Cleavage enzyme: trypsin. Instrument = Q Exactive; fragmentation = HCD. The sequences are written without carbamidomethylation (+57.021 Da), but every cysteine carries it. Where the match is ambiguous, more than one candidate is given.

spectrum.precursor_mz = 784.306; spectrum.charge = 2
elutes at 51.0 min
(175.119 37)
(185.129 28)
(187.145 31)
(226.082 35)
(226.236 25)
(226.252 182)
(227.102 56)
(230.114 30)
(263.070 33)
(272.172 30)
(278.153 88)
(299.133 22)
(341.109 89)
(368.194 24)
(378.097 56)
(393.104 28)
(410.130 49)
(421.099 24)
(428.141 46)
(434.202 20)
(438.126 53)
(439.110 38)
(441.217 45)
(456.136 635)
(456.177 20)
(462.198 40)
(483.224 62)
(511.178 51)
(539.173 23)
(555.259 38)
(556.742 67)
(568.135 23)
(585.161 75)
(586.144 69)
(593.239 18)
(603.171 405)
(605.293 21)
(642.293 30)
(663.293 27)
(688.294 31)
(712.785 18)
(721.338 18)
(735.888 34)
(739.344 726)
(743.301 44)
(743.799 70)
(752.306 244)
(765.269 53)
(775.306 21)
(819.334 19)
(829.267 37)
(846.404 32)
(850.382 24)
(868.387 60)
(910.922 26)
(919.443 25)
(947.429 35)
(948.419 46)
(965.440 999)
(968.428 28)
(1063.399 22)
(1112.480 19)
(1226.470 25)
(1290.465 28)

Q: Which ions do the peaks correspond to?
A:
y2	278.153
y3	441.217
y4	555.259
y5	642.293
y6	739.344
y7	868.387
y8	965.440
y8++	483.224
y9	1112.480
y9++	556.742
b2	226.082
b3	341.109
b4	456.136
b5	603.171
b7	829.267
b11	1290.465
y6-H2O	721.338
y7-H2O	850.382
y8-H2O	947.429
y8-NH3	948.419
b4-H2O	438.126
b4-NH3	439.110
b5-CH4SO	539.173
b5-H2O	585.161
b5-NH3	586.144
b7-CH4SO	765.269
b10-CH4SO	1063.399
a4	428.141
prec-CH4SO++	752.306
prec-H2O++	775.306
internal PE	227.102
internal DM[Oxidation]	263.070
internal PSN	299.133
internal DDM[Oxidation]	378.097
internal PSNY	462.198
internal PSNYM	593.239
internal PEPSNY	688.294

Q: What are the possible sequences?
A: [Gln->pyro-Glu]-QNDDM[Oxidation]PEPSNYMK, secure, 99%